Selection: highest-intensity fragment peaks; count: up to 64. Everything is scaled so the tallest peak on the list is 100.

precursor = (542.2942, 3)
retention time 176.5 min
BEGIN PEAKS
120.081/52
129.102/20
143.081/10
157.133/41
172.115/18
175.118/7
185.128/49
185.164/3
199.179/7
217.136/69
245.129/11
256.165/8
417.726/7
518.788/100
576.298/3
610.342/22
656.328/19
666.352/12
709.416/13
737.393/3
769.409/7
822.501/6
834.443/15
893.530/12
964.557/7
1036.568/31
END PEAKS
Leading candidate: LAAAFDPGLLHC[Carbamidomethyl]LAR (99%)
Modified residues: carbamidomethylation on C12 | Formula: C73H117N21O19S | Precursor mass error: +3.2 ppm | Share of listed intensity explained: 59% | Bonds covered: 7 of 14 | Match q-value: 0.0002 | Protein: tRNA 5-methylaminomethyl-2-thiouridine biosynthesis bifunctional protein MnmC (mnmC, Q88M24) | Protein positions: 359-373 | Stretches of unproven order: L1-A2, A4-F5, P7-L9, H11-A14
What each peak is: {"y(9)^2": 518.788, "immonium F": 120.081, "b(2)": 185.128, "a(2)": 157.133, "y(9)": 1036.568, "y(5)": 656.328, "internal-AA": 143.081, "b(3)": 256.165, "y(6)": 769.409, "y(1)": 175.118, "y(10)^2": 576.298}

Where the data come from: The specimen is from Pseudomonas putida KT2440. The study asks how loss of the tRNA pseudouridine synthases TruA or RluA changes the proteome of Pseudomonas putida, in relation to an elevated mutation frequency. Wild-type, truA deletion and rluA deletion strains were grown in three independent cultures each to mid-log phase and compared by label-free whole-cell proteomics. The peptides result from digestion with trypsin. Instrument: LTQ Orbitrap XL.